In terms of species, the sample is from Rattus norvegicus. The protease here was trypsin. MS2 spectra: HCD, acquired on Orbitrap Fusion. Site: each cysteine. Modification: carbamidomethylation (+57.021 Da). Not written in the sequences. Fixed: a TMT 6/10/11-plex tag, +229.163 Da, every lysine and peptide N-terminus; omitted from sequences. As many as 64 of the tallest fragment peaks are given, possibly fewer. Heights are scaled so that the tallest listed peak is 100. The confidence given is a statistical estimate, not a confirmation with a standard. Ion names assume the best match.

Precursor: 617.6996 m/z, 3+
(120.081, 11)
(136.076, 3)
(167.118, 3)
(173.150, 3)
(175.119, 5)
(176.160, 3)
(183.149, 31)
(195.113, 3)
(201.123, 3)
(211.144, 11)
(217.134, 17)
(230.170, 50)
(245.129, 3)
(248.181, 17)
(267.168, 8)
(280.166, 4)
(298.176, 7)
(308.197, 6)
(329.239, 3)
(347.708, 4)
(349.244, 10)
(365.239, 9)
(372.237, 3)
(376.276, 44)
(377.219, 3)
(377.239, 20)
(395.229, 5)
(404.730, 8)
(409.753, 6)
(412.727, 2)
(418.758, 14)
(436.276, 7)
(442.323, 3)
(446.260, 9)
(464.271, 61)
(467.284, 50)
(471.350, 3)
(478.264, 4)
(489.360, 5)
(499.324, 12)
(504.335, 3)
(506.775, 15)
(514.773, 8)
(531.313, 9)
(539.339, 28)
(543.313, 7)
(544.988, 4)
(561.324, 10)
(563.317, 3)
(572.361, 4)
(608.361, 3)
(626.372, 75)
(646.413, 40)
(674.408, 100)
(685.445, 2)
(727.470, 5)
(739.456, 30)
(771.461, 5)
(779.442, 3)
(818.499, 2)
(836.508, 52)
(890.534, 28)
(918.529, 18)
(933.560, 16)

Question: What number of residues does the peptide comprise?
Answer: Residue count: 12.

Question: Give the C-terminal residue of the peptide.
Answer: The residue is lysine (K).

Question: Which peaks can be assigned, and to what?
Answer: 376.276 -> y1+, 539.339 -> y2+, 626.372 -> y3+, 739.456 -> y4+, 836.508 -> y5+, 418.758 -> y5++, 933.560 -> y6+, 467.284 -> y6++, 377.239 -> b1+, 464.271 -> b2+, 561.324 -> b3+, 674.408 -> b4+, 771.461 -> b5+, 918.529 -> b6+, 608.361 -> y3-H2O+, 818.499 -> y5-H2O+, 409.753 -> y5-H2O++, 446.260 -> b2-H2O+, 543.313 -> b3-H2O+, 349.244 -> a1+, 436.276 -> a2+, 646.413 -> a4+, 890.534 -> a6+, 167.118 -> int(PP-CO), 183.149 -> int(PI-CO), 195.113 -> int(PP), 201.123 -> int(LS), 211.144 -> int(PI), 217.134 -> int(PF-CO), 245.129 -> int(PF), 280.166 -> int(SPI-H2O), 298.176 -> int(SPI), 308.197 -> int(PIP), 395.229 -> int(SPIP), 120.081 -> imm(F), 136.076 -> imm(Y), 230.170 -> cleaved tag

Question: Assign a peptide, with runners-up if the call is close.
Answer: FSPIPFPPLSYK (0.99)

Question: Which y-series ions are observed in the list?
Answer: y1, y2, y3, y4, y5 and y6.